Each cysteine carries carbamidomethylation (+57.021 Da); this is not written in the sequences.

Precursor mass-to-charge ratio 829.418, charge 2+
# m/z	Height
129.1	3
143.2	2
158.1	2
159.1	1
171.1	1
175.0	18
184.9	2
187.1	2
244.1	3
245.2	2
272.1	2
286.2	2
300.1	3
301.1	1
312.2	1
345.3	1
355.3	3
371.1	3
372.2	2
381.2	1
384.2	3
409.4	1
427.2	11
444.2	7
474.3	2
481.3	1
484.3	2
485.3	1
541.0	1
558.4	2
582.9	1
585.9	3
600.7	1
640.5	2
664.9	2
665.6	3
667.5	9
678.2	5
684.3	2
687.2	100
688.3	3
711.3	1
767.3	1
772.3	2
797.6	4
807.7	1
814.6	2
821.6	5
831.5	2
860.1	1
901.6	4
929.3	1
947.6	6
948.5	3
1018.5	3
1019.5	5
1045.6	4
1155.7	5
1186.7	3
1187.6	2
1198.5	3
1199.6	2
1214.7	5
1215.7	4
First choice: GIDPTRAPSYGVPGDR
Estimated probability: 0.99
Modified residues: none
Formula: C71H112N22O24
Theoretical neutral mass: 1656.8220 Da
Intensity explained: 57%
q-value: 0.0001
Order not shown by the fragments: G1-D3, P4-R6, P8-V12, P13-D15
Peak assignments: 687.2 y13^2+, 175.0 y1, 427.2 y4-17, 444.2 y4, 947.6 y9, 1214.7 b12, 1215.7 b12 M+1, 355.3 a4, 1186.7 a12, 948.5 y9 M+1, 1018.5 y10, 143.2 a2

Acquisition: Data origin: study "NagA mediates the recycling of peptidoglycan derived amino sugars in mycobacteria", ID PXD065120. The sample was sourced from Mycolicibacterium smegmatis. Sample conditions: material: whole cells; medium: Middlebrook 7H9; time: mid-exponential phase (OD600 0.8); genotype: nagA deletion mutant. The protease here was trypsin. Note that the instrument was Orbitrap Fusion. Fragment m/z values are accurate only to about 0.5.